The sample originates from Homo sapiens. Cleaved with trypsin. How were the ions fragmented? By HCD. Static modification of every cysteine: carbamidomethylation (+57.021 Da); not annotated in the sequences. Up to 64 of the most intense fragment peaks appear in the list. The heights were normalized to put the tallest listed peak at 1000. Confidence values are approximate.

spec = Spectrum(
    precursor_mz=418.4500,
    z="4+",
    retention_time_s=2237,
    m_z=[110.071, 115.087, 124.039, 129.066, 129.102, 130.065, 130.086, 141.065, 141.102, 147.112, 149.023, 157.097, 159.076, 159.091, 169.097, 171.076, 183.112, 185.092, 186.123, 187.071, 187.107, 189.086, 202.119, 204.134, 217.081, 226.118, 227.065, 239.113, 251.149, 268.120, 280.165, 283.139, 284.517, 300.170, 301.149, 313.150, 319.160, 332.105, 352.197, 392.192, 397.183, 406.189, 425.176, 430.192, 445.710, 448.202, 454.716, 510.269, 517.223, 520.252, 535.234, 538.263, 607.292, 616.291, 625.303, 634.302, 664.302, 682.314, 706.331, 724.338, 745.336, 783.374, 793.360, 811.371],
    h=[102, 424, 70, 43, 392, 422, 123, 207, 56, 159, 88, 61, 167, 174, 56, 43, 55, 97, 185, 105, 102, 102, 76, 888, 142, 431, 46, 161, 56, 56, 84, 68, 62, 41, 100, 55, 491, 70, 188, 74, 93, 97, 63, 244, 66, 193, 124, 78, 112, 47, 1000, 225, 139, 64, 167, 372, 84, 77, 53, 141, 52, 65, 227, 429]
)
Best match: GETHLWSPQVSEDGK picked at isotope +1 (prob. 0.90)
Modifications: none
Calculated monoisotopic mass: 1668.7744 Da
Backbone bonds with an ion: 12 of 14
Source protein: PDZ and LIM domain protein 3 (PDLIM3, Q53GG5)
Protein's organism: Homo sapiens
Measured neutral mass: 1669.771 Da (M+1 peak)
Interpreted peaks: 535.234 y5; 204.134 y2; 319.160 y3; 226.118 internal-PQ; 811.371 b7; 129.102 y1-H2O; 634.302 y6; 430.192 y4-H2O; 793.360 b7-H2O; 538.263 b5; 448.202 y4; 352.197 internal-THL; 186.123 y2-H2O; 159.091 immonium W; 159.076 a2; 239.113 internal-TH; 147.112 y1; 217.081 internal-SE; 724.338 b6; 454.716 b8++; 130.086 y1-NH3; 517.223 y5-H2O; 187.071 b2; 187.107 y2-NH3; 110.071 immonium H; 189.086 internal-SE-CO; 301.149 y3-H2O; 406.189 b7++; 185.092 internal-SP; 397.183 b7-H2O++; 510.269 a5; 332.105 internal-SED; 445.710 b8-H2O++; 783.374 a7; 616.291 y6-H2O; 425.176 b4; 157.097 internal-SP-CO; 268.120 y5++; 251.149 internal-HL; 313.150 internal-SPQ; 706.331 b6-H2O; 745.336 y7-NH3; 520.252 b5-H2O; 300.170 internal-LW